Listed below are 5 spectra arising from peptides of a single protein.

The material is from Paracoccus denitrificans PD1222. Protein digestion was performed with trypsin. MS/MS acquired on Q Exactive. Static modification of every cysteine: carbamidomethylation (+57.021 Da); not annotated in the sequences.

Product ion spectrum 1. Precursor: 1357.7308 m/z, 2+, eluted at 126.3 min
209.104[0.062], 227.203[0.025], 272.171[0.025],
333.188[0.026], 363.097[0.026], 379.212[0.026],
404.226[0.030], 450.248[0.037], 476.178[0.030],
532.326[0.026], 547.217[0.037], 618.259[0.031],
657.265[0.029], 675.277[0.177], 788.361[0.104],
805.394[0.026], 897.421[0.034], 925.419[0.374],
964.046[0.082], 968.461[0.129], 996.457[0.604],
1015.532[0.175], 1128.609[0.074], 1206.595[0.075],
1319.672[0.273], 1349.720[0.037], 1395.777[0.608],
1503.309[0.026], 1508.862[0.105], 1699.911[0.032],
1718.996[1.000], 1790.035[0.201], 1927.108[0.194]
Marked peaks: 209.10: int(HA), 333.19: y3, 363.10: b3, 379.21: int(AGIH), 404.23: y4, 476.18: b4, 547.22: b5, 618.26: b6, 657.27: b7-H2O, 675.28: b7, 788.36: b8, 805.39: y7, 897.42: a9, 925.42: b9, 964.05: y18^2, 968.46: a10, 996.46: b10, 1015.53: y9, 1128.61: y10, 1206.60: b12, 1319.67: b13, 1395.78: y13, 1508.86: y14, 1699.91: b17, 1719.00: y16, 1790.04: y17, 1927.11: y18
Best candidate: DSCLAAGIHAPIIPGILPIQSWAGTR
Assignment confidence: secure, 99%

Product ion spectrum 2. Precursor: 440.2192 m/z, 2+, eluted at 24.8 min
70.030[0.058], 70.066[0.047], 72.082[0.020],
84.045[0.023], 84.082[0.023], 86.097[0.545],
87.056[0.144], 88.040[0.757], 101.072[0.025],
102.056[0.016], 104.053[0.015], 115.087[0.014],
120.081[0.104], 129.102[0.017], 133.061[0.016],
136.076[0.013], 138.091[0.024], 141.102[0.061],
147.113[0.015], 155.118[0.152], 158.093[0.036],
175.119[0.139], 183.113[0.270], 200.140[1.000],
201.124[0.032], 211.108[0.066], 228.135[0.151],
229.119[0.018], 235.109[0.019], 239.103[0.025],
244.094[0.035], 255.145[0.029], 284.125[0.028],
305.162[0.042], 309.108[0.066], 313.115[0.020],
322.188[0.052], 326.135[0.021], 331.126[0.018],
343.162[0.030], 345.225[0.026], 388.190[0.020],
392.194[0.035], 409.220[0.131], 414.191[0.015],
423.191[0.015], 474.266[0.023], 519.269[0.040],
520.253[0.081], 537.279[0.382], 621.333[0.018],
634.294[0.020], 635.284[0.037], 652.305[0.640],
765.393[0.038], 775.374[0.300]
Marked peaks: 84.05: imm(Q-NH3), 86.10: imm(L/I), 87.06: a1, 88.04: imm(D), 101.07: imm(Q), 120.08: imm(F), 158.09: y1-NH3, 175.12: y1, 200.14: a2, 201.12: int(LD-CO), 211.11: b2-NH3, 228.14: b2, 229.12: int(LD), 235.11: int(SF), 244.09: int(DQ), 305.16: y2-NH3, 313.12: int(DQS-H2O), 322.19: y2, 326.14: b3-NH3, 331.13: int(DQS), 343.16: b3, 392.19: y3-NH3, 409.22: y3, 519.27: y4-H2O, 520.25: y4-NH3, 537.28: y4, 634.29: y5-H2O, 635.28: y5-NH3, 652.31: y5, 765.39: y6
Best candidate: NLDQSFR
Assignment confidence: secure, 99%

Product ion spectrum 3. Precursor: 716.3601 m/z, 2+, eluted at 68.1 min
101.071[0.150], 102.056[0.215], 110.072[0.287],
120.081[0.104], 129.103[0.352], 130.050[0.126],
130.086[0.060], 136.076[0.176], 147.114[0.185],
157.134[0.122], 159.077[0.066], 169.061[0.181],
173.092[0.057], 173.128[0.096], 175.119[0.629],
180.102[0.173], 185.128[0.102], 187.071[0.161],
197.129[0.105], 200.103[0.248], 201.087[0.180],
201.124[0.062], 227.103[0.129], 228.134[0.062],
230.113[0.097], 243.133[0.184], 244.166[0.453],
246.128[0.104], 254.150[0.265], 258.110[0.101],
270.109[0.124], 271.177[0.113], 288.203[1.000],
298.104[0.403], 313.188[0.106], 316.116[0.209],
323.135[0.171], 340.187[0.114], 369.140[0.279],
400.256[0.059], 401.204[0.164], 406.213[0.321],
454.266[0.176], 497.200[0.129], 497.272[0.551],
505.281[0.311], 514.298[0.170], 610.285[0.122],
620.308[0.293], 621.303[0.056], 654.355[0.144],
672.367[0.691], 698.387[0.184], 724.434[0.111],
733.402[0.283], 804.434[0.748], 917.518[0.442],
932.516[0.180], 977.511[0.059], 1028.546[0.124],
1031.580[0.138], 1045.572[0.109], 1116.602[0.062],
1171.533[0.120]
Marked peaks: 101.07: imm(Q), 102.06: a1, 129.10: y1-H2O, 130.09: y1-NH3, 147.11: y1, 159.08: a2, 169.06: b2-H2O, 187.07: b2, 258.11: int(GEA), 298.10: b3-H2O, 313.19: int(AQL), 316.12: b3, 369.14: b4-H2O, 406.21: y3, 497.20: b5-H2O, 505.28: y4, 610.29: b6-H2O, 620.31: y5, 733.40: y6, 804.43: y7, 917.52: y8, 1028.55: y9-NH3, 1045.57: y9, 1116.60: y10
Best candidate: EGEAQLALDVCVK
Assignment confidence: secure, 99%

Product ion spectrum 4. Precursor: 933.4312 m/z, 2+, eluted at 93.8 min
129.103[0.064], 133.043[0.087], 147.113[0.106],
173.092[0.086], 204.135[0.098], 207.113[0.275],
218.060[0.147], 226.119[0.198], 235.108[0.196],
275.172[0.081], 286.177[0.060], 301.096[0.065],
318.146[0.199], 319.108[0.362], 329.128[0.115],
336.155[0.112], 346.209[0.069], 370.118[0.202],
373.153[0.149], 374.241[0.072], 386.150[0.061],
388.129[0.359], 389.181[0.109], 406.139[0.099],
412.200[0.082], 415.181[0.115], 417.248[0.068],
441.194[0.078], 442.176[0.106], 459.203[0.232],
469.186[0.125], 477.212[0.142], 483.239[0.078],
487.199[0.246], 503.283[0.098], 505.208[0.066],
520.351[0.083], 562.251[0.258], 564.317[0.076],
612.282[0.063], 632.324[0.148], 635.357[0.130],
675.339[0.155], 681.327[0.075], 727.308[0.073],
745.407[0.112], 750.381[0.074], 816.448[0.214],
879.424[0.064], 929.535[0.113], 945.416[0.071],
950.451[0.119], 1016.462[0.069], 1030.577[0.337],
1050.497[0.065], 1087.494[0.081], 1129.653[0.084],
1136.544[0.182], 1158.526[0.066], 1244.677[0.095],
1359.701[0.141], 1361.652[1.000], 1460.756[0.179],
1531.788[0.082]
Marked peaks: 129.10: y1-H2O, 133.04: a1, 147.11: y1, 204.14: y2, 218.06: b2, 275.17: y3, 301.10: b3-H2O, 319.11: b3, 346.21: y4, 388.13: b4-H2O, 406.14: b4, 412.20: int(PQW), 417.25: y5, 477.21: a5, 483.24: int(PQWA), 487.20: b5-H2O, 505.21: b5, 564.32: y6, 612.28: int(PQWAE), 635.36: y7, 681.33: y13^2, 727.31: int(PQWAED), 750.38: y8, 879.42: y9, 950.45: y10, 1136.54: y11, 1361.65: y13
Best candidate: CGTSVPQWAEDAFAAAGK
Assignment confidence: secure, 99%
Probable second peptide in the scan: SFTATDDVTLAIEEGAVK, 2+, precursor 933.97. Ions: 235.11: b2, 336.16: b3, 374.24: y4, 503.28: y5, 632.32: y6, 745.41: y7, 816.45: y8, 929.54: y9, 1030.58: y10, 1129.65: y11, 1244.68: y12, 1359.70: y13, 1460.76: y14, 1531.79: y15

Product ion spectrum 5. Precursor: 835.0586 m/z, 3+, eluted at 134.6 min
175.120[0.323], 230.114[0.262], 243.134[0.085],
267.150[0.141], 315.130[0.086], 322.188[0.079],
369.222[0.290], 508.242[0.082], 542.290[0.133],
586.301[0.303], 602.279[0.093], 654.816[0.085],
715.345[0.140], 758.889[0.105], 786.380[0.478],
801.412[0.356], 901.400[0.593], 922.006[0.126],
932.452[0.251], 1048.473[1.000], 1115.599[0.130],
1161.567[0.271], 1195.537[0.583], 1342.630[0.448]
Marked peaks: 175.12: y1, 230.11: int(TQ), 243.13: y3^2, 315.13: int(DAGA), 322.19: y2, 508.24: b11-H2O^2, 542.29: b6, 586.30: y4, 654.82: b13^2, 715.35: y5, 786.38: y6, 801.41: b9, 901.40: y7, 932.45: b10, 1048.47: y8, 1161.57: b12, 1195.54: y9, 1342.63: y10
Best candidate: KVDAGATSAMTQFFFDAETYFR
Assignment confidence: secure, 99%

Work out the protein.
Methylenetetrahydrofolate reductase (Pden_2319, A1B4G6).

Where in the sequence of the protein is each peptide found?
NLDQSFR (15-21), KVDAGATSAMTQFFFDAETYFR (159-180), DSCLAAGIHAPIIPGILPIQSWAGTR (183-208), CGTSVPQWAEDAFAAAGK (214-231), EGEAQLALDVCVK (232-244).

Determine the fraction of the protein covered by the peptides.
In residues: 86 of 287, or 30%.